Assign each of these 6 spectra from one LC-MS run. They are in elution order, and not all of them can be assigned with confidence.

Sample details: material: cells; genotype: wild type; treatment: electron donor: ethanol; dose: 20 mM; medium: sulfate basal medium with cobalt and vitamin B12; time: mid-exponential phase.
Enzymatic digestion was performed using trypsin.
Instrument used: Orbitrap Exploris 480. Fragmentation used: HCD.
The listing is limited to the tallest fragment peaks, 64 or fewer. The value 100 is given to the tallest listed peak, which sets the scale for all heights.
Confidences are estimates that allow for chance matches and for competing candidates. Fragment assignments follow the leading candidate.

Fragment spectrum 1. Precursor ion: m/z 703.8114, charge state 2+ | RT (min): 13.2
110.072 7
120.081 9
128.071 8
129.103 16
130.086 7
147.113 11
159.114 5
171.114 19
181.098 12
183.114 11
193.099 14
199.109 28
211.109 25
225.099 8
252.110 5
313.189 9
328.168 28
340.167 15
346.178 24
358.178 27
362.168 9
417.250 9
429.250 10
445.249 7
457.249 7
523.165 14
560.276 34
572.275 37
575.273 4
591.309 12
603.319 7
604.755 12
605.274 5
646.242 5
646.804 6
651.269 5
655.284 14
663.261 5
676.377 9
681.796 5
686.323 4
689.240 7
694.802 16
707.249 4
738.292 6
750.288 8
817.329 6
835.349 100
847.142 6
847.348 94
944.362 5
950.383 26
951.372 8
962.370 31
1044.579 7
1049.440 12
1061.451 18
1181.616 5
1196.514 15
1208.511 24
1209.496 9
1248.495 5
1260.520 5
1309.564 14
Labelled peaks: none made
Candidate: no reliable match

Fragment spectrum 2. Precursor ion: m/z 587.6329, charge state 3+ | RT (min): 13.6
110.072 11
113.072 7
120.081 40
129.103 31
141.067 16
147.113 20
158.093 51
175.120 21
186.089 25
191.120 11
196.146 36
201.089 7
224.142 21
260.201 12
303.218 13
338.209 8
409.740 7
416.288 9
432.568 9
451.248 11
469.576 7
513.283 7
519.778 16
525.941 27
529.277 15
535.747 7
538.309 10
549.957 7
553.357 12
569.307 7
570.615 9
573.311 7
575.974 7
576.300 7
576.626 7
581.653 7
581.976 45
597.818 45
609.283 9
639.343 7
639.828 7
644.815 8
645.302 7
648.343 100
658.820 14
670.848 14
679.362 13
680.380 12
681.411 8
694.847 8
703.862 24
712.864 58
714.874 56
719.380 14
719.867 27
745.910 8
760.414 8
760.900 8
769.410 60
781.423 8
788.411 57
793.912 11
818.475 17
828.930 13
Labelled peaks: none made
Candidate: no reliable match

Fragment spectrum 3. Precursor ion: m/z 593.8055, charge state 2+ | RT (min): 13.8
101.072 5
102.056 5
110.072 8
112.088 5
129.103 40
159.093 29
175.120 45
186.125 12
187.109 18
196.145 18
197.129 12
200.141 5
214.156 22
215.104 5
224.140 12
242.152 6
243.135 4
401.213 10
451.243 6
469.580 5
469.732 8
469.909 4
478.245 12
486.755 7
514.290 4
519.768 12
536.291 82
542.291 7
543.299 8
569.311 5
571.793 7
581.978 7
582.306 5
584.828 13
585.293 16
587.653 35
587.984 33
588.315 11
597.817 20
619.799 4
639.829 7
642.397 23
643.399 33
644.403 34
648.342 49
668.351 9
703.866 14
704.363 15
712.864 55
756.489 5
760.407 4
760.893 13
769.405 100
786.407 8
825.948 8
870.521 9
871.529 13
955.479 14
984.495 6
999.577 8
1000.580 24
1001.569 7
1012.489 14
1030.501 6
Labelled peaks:
| m/z | ion |
|---|---|
| 175.120 | y1 +R |
| 401.213 | y3 +PE |
| 486.755 | y7^2 |
| 536.291 | y8^2 +V |
| 215.104 | b2 +DV |
| 1012.489 | b8 |
| 668.351 | y5-NH3 |
| 769.405 | y6-NH3 |
| 955.479 | y7-NH3 |
| 478.245 | y7-NH3^2 |
| 187.109 | a2 |
| 984.495 | a8 |
| 585.293 | p-NH3^2 |
| 101.072 | Q immonium |
| 102.056 | E immonium |
| 112.088 | R-NH3 immonium |
| 159.093 | W immonium |
Candidate: DVWTQRPER
Probability: 0.80
Alternative assignments: nothing close

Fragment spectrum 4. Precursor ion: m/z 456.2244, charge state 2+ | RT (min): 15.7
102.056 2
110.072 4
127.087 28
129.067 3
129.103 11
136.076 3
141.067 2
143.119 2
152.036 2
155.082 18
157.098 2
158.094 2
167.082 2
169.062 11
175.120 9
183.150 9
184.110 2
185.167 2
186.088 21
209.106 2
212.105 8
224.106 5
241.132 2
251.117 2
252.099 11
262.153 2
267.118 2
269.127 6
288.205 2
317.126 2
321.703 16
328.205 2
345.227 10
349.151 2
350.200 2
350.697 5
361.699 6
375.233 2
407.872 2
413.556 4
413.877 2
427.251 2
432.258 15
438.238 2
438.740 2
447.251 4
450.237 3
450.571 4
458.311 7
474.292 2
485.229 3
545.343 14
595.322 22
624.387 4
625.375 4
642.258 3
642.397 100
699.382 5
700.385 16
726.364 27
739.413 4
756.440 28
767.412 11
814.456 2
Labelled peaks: none made
Candidate: no reliable match
A peptide near this m/z would explain some peaks: GPNPSLGLR, charge 2, m/z 455.76; its peaks: b2 155.082, y1 175.120, y2 288.205, y3 345.227, y4 458.311, y5 545.343, y6 642.397, y7 756.440

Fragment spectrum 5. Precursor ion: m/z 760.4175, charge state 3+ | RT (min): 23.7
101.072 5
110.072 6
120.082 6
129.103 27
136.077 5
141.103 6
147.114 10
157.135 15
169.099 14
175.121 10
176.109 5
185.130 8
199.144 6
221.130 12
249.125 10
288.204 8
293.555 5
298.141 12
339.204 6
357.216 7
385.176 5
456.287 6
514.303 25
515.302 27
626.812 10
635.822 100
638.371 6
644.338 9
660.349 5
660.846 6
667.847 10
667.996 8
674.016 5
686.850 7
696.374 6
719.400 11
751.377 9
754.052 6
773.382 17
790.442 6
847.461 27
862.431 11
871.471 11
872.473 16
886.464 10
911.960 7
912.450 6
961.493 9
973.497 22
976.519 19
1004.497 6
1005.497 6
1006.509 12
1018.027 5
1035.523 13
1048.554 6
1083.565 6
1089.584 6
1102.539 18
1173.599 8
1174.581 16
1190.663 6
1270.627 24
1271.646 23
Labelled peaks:
| m/z | ion |
|---|---|
| 147.114 | y1 +K |
| 719.400 | y7 |
| 790.442 | y8 +A |
| 847.461 | y9 +G |
| 976.519 | y10 +E |
| 1089.584 | y11 +L |
| 1083.565 | y21^2 |
| 185.130 | b2 +LA |
| 1190.663 | b11 |
| 129.103 | y1-H2O |
| 157.135 | a2 |
| 136.077 | Y immonium |
Candidate: LAGEGKTKYIELEGAGSIDSIK
Probability: 0.90
Alternative assignments: nothing close
Share of listed intensity explained: 19%
Cleavages seen: 8 of 21

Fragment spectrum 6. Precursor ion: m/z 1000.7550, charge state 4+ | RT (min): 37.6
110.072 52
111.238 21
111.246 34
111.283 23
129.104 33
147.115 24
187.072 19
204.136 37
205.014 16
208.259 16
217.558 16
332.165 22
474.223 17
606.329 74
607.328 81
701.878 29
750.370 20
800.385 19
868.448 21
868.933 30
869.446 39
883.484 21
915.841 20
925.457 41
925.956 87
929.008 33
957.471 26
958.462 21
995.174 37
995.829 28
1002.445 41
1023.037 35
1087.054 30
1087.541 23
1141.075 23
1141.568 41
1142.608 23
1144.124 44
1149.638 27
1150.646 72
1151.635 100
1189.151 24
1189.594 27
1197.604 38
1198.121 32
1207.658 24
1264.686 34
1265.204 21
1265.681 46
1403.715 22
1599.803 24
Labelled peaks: none made
Candidate: no reliable match